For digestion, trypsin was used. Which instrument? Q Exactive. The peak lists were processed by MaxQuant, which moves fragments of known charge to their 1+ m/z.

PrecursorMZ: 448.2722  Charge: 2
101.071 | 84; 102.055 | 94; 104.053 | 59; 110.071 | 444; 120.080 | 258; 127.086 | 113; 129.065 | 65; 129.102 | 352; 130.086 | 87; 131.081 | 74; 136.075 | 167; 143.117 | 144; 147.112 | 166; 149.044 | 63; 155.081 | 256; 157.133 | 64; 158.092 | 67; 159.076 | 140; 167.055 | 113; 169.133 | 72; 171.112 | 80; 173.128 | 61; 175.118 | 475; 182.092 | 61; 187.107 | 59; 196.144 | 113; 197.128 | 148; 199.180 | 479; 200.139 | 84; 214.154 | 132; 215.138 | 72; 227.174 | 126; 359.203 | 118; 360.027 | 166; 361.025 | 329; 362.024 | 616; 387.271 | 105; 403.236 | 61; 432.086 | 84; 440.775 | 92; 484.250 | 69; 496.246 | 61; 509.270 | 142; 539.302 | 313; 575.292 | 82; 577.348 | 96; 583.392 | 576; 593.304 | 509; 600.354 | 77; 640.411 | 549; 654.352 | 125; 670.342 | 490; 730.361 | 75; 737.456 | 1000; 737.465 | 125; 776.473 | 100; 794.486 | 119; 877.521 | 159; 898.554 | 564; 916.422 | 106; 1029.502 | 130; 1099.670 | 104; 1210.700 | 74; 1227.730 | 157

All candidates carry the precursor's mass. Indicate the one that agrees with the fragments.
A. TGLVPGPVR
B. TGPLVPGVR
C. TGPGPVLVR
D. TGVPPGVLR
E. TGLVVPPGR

C (TGPGPVLVR). Matched b and y ion counts: 4 for A, 5 for B, 8 for C, 6 for D and 4 for E.

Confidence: 0.99
Peak assignments:
a2: 131.08
y1-NH3: 158.09
b2: 159.08
y1: 175.12
y3: 387.27
b6: 509.27
y5: 583.39
y6: 640.41
y7: 737.47
y8: 794.49